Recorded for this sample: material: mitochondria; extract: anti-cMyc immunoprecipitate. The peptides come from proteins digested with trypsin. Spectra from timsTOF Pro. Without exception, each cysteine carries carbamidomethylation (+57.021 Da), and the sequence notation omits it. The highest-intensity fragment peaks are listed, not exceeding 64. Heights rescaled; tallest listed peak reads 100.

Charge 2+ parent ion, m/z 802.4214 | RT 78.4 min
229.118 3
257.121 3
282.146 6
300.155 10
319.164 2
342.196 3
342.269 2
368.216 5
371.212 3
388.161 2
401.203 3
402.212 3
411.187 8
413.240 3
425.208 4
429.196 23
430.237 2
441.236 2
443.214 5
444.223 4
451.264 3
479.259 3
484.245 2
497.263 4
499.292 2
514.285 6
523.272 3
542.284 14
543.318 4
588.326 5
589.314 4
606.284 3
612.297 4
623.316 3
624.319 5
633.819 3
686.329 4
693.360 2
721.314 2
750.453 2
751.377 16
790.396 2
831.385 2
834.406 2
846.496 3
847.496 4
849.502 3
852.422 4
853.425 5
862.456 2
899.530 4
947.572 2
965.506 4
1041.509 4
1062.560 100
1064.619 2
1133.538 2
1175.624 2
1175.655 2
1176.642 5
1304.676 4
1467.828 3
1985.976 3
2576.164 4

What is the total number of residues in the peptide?
14 residues.

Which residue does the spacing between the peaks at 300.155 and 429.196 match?
The separation is 129.041, consistent with glutamate (E) at residue mass 129.043.

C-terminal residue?
Arginine [R].

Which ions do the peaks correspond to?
{"y3": 451.264, "y5": 623.316, "y6": 751.377, "y7": 852.422, "y8": 965.506, "y9": 1062.560, "y10": 1175.655, "y10++": 588.326, "y11": 1304.676, "b3": 300.155, "b4": 429.196, "b5": 542.284, "y5-NH3": 606.284, "y7-H2O": 834.406, "y9-NH3++": 523.272, "b3-H2O": 282.146, "b4-H2O": 411.187, "a4": 401.203, "a5": 514.285, "internal VE": 229.118, "internal AVEL": 413.240, "internal PLTQGD": 612.297}

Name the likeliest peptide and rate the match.
EAVELPLTQGDLYR
Match confidence: 99%
Could also be: none close

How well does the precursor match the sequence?
The computed m/z is 802.4199; the error is therefore +1.8 ppm.

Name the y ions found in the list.
y3, y5, y6, y7, y8, y9, y10 and y11.

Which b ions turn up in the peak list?
b3, b4 and b5.

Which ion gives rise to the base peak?
The ion at m/z 1062.560 is y9, corresponding to the last 9 residues (PLTQGDLYR), charge 1+.